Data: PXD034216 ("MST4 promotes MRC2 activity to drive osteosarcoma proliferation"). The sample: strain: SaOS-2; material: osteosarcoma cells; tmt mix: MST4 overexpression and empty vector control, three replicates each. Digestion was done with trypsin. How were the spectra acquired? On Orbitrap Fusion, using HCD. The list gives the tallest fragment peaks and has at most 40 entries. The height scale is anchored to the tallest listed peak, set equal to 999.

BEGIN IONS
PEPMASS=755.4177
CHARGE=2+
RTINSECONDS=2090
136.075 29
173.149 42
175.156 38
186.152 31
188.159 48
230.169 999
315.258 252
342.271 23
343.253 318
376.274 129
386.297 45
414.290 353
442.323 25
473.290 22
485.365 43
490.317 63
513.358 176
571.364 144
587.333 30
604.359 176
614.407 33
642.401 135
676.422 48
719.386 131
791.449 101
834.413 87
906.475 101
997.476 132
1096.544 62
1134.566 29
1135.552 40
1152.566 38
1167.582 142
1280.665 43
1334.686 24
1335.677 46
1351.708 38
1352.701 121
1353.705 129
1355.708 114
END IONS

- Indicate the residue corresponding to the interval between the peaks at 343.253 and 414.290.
  The gap comes to 71.037. The residue that fits is alanine (A), residue mass 71.037.

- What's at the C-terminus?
  That is lysine (K).

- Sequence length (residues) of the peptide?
  It has 9 residues.

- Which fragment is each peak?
  136.075,imm. Y
230.169,cleaved tag
315.258,a1
343.253,b1
376.274,y1
386.297,a2
414.290,b2
473.290,y2-17
485.365,a3
490.317,y2
513.358,b3
587.333,y3-17
604.359,y3
676.422,b4
719.386,y4
791.449,b5
834.413,y5
906.475,b6
997.476,y6
1096.544,y7
1134.566,b8
1167.582,y8

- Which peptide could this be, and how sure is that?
  [TMT6plex]-IAVYDDNNK[TMT6plex]
Assignment confidence: 99%

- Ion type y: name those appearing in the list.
  y1, y2, y3, y4, y5, y6, y7 and y8.

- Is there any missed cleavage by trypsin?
  Count: 0.